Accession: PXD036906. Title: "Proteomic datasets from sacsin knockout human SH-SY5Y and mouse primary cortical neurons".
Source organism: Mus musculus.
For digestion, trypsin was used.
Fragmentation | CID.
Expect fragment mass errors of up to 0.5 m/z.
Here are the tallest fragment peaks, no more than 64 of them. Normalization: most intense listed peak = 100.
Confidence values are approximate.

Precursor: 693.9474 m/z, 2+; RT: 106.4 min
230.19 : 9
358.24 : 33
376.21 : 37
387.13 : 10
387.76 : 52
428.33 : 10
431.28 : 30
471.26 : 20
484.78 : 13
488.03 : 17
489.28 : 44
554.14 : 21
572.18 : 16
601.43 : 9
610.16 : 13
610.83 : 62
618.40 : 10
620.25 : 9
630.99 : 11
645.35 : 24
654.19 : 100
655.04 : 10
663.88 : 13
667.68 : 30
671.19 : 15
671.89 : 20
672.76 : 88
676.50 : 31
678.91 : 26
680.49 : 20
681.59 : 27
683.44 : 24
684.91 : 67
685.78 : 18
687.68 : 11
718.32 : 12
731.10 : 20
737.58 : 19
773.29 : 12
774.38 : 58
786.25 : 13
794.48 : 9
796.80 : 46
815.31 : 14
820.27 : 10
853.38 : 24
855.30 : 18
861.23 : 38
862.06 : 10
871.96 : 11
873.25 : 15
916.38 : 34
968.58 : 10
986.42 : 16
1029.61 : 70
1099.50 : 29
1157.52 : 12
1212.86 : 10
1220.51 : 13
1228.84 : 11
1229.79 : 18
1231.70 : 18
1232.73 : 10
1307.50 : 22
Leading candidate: (tmt)-QLTTISLIIR
Posterior probability: 99%
Modified residues: a TMT 6/10/11-plex tag on the N-terminus; Share of listed intensity explained: 27%; Source protein: Astrotactin-1 (Astn1, Q61137); Protein positions: 1111-1120; Taxon: Mus musculus; Observed mass: 1385.880 Da; Order taken from the database: T4-I5
Ions assigned:
- 358.24: b1
- 471.26: b2
- 554.14: b3-H2O
- 572.18: b3
- 601.43: y5
- 645.35: a4
- 684.91: p-H2O++
- 786.25: b5
- 815.31: y7
- 855.30: b6-H2O
- 873.25: b6
- 916.38: y8
- 968.58: b7-H2O
- 986.42: b7
- 1029.61: y9
- 1099.50: b8
- 1212.86: b9